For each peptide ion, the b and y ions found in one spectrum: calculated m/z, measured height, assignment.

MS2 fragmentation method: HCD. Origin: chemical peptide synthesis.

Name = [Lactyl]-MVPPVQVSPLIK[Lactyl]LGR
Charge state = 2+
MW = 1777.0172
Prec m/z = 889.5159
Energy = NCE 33
m/z|abundance|label
175.119|0.03|y1+
204.069|0.02|b1+
232.140|0.02|y2+
303.137|0.04|b2+
345.224|0.02|y3+
400.190|0.01|b3+
434.784|0.01|y7++
478.300|0.01|y8++
545.341|0.04|y4+
591.864|0.01|y10++
641.398|0.01|y11++
658.425|0.01|y5+
689.924|0.04|y12++
724.370|0.01|b6+
738.451|1.00|y13++
771.509|0.01|y6+
868.561|0.17|y7+
955.594|0.28|y8+
1054.662|0.18|y9+
1182.720|0.16|y10+
1281.789|0.06|y11+
1378.842|0.13|y12+
1475.894|0.08|y13+
//

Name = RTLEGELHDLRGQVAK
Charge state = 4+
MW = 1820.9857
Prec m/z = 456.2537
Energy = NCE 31
m/z|abundance|label
147.113|1.00|y1+
186.124|0.11|b3++
218.150|0.21|y2+
250.645|0.02|b4++
317.218|0.07|y3+
341.861|0.45|y9+++
351.177|0.14|b9+++
371.240|0.67|b3+
379.556|0.04|y10+++
386.245|0.83|y7++
441.577|0.05|y12+++
443.759|0.24|y8++
468.749|0.10|b8++
500.283|0.54|b4+
502.298|0.06|y5+
502.599|0.20|b13+++
512.288|0.58|y9++
535.622|0.25|b14+++
557.304|0.29|b5+
559.301|0.14|b15+++
568.830|0.22|y10++
633.352|0.01|y11++
658.399|0.01|y6+
661.862|0.14|y12++
686.347|0.58|b6+
726.384|0.02|y13++
753.395|0.12|b13++
771.484|0.02|y7+
799.431|0.26|b7+
886.510|0.05|y8+
//

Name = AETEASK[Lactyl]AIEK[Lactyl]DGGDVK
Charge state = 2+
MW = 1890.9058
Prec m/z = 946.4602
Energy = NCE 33
m/z|abundance|label
147.113|0.16|y1+
201.087|0.27|b2+
246.181|0.25|y2+
302.135|0.34|b3+
361.208|0.08|y3+
431.177|0.15|b4+
475.251|0.44|y5+
590.278|0.28|y6+
790.394|0.43|y7+
860.400|0.09|b8+
919.437|0.66|y8+
1032.521|0.53|y9+
1103.558|1.00|y10+
1303.674|0.31|y11+
1390.706|0.58|y12+
1461.743|0.25|y13+
1691.833|0.09|y15+
//

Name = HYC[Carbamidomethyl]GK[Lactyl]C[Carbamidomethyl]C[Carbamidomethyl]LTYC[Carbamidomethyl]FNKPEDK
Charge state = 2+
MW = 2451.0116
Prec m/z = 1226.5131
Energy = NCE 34
m/z|abundance|label
147.113|0.06|y1+
262.140|0.30|y2+
301.130|0.55|b2+
488.235|1.00|y4+
518.182|0.10|b4+
616.330|0.19|y5+
877.441|0.09|y7+
//

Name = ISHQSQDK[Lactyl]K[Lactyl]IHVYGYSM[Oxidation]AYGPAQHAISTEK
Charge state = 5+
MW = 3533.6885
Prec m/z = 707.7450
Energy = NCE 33
m/z|abundance|label
147.113|0.14|y1+
201.123|0.03|b2+
276.155|0.07|y2+
338.182|0.13|b3+
361.193|0.04|y10+++
377.203|0.05|y3+
393.211|0.06|y7++
434.554|0.03|y12+++
457.241|0.03|y8++
464.235|0.26|y4+
466.241|0.12|b4+
492.759|0.04|y9++
498.741|0.02|b8++
541.285|0.44|y10++
553.273|0.02|b5+
569.796|1.00|y11++
570.293|0.54|b13+++
577.319|0.15|y5+
598.799|0.02|b9++
648.356|0.21|y6+
651.328|0.54|y12++
672.666|0.04|b16+++
681.331|0.05|b6+
686.846|0.39|y13++
721.677|0.03|b17+++
723.870|0.23|b11++
760.364|0.06|y14++
773.405|0.23|b12++
780.376|0.02|y21+++
785.415|0.25|y7+
796.358|0.08|b7+
803.880|0.03|y15++
854.936|0.18|b13++
883.447|0.47|b14++
913.474|0.07|y8+
964.979|0.29|b15++
984.511|0.07|y9+
996.474|0.08|b8+
1008.495|0.15|b16++
1024.494|0.03|b26+++
1081.564|0.10|y10+
1082.012|0.06|b17++
1117.531|0.09|b18++
1138.585|0.16|y11+
1196.591|0.07|b9+
1301.648|0.04|y12+
1309.675|0.10|b10+
1446.734|0.02|b11+
//

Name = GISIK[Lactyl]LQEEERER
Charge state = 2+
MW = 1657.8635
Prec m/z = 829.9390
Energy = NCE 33
m/z|abundance|label
171.113|0.46|b2+
175.119|1.00|y1+
258.145|0.92|b3+
304.162|0.29|y2+
371.229|0.34|b4+
460.263|0.45|y3+
488.228|0.11|y7++
544.770|0.20|y8++
571.345|0.19|b5+
589.305|0.37|y4+
644.828|0.29|y9++
684.429|0.06|b6+
701.370|0.29|y10++
718.348|0.24|y5+
744.886|0.66|y11++
801.428|0.06|y12++
812.488|0.04|b7+
847.390|0.14|y6+
941.530|0.05|b8+
975.449|0.29|y7+
1088.533|0.39|y8+
1199.615|0.04|b10+
1288.649|0.26|y9+
1355.717|0.14|b11+
1401.733|0.03|y10+
1484.759|0.41|b12+
1488.765|0.09|y11+
//

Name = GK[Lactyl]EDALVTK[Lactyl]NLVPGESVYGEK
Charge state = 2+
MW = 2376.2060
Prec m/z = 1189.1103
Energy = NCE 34
m/z|abundance|label
147.113|0.03|y1+
258.145|0.11|b2+
276.155|0.02|y2+
333.177|0.05|y3+
387.187|0.05|b3+
496.240|0.17|y4+
502.214|0.04|b4+
573.251|0.05|b5+
595.309|0.03|y5+
682.341|0.08|y6+
686.336|0.07|b6+
785.404|0.04|b7+
811.383|0.02|y7+
868.405|0.03|y8+
886.452|0.01|b8+
965.457|1.00|y9+
1064.526|0.14|y10+
1086.568|0.01|b9+
1177.610|0.03|y11+
1200.611|0.01|b10+
1291.653|0.06|y12+
1313.695|0.02|b11+
1491.769|0.04|y13+
1592.817|0.07|y14+
1691.885|0.03|y15+
1804.969|0.01|y16+
//

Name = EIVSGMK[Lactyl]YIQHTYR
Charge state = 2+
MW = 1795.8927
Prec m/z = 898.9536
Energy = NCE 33
m/z|abundance|label
175.119|0.77|y1+
243.134|0.69|b2+
338.182|0.16|y2+
342.202|0.08|b3+
439.230|0.19|y3+
576.289|0.22|y4+
730.366|0.23|b12++
817.432|0.22|y6+
980.476|0.21|b8+
980.495|0.21|y7+
1180.611|0.08|y8+
1459.725|1.00|b12+
//

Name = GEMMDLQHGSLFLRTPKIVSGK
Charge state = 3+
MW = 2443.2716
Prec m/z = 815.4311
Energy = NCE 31
m/z|abundance|label
147.113|0.18|y1+
187.071|0.64|b2+
318.112|1.00|b3+
449.152|0.10|b4+
564.179|0.27|b5+
677.263|0.19|b6+
805.322|0.13|b7+
808.390|0.52|b14++
820.486|0.01|y15++
942.381|0.35|b8+
999.402|0.12|b9+
1086.434|0.04|b10+
1199.518|0.14|b11+
1346.587|0.12|b12+
1459.671|0.19|b13+
//

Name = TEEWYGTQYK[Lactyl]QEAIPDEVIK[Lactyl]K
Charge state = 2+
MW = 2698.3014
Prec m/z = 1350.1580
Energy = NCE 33
m/z|abundance|label
347.229|0.26|y2+
360.140|0.16|b3+
460.313|0.16|y3+
900.504|1.00|y7+
//